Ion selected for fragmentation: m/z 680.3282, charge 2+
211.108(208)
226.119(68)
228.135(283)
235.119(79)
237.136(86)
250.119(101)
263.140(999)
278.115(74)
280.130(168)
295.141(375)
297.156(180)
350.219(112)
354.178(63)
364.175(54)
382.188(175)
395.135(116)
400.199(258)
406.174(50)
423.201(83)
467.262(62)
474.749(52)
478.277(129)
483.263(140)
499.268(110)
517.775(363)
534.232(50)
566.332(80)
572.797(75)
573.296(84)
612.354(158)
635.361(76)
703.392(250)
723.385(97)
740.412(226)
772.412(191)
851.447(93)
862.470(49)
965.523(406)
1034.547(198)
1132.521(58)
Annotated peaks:
y2+ +PF	263.140
y3+ +H	400.199
y4+ +V	499.268
y5+ +I	612.354
y6+ +Q	740.412
y8+ +PQ	965.523
y8++	483.263
y9+ +S(+79.97)	1132.521
b2+ +VQ	228.135
b3+ +S(+79.97)	395.135
y3-H2O+	382.188
y6-NH3+	723.385
y7-NH3+	851.447
y8-NH3++	474.749
y9-H3PO4+	1034.547
y9-H3PO4++	517.775
b2-NH3+	211.108
b3-H3PO4+	297.156
int PQ	226.119
int HP	235.119
int VH	237.136
int IVH	350.219
int PQQ	354.178
int PQQI	467.262
int QIVH	478.277
int PQQIV	566.332
int PQQIVH	703.392
Hits:
1. VQS(+79.97)PQQIVHPF - 99%
Modified residues: phosphorylation on S3
Molecular formula: C59H91N16O19P
Share of listed intensity explained: 78%
Cleavages seen: 7 of 10
Protein match: Glutamine and serine-rich protein 1 (QSER1, Q2KHR3)
Residues: 757-767
Protein's organism: Homo sapiens
Precursor neutral mass: 1358.642 Da
Specificity: one end was not made by the enzyme
Order not shown by the fragments: V1-Q2, P4-Q5, P10-F11

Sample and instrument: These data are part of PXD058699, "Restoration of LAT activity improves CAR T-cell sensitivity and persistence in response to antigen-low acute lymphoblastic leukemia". Sampled organism(s): Homo sapiens. Experimental condition: strain: Jurkat (CD22BBz CAR clone) co-incubated with NALM6; material: cells; time: 15 min co-incubation; extract: phosphopeptides (TiO2 and Fe-NTA enrichment); fraction: high pH fraction 11. Digestion protease: trypsin. Which instrument and fragmentation? Q Exactive HF-X and HCD.